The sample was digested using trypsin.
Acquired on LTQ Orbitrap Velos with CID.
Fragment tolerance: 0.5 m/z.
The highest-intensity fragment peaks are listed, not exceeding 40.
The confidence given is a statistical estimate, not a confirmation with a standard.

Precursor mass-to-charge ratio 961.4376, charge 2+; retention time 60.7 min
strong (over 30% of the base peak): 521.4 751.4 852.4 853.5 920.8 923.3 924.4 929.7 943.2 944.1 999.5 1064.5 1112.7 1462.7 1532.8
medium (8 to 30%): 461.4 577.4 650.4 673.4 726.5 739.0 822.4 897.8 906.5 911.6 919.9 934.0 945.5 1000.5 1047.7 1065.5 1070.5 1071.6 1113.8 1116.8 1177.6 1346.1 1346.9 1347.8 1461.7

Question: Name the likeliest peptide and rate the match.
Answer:
  M[Oxidation]NQADSM[Oxidation]IFTTENFLK: very high, 99%

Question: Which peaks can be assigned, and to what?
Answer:
| m/z | ion |
|---|---|
| 461.4 | b4 |
| 521.4 | y4 |
| 650.4 | y5 |
| 751.4 | y6 |
| 852.4 | y7 |
| 853.5 | y7 13C |
| 906.5 | b8-NH3 |
| 923.3 | b8 |
| 999.5 | y8 |
| 1000.5 | y8 13C |
| 1070.5 | b9 |
| 1112.7 | y9 |
| 1113.8 | y9 13C |
| 1346.9 | y11 |
| 1347.8 | y11 13C |
| 1461.7 | y12 |
| 1532.8 | y13 |

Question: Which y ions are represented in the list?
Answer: y4, y5, y6, y7, y8, y9, y11, y12 and y13.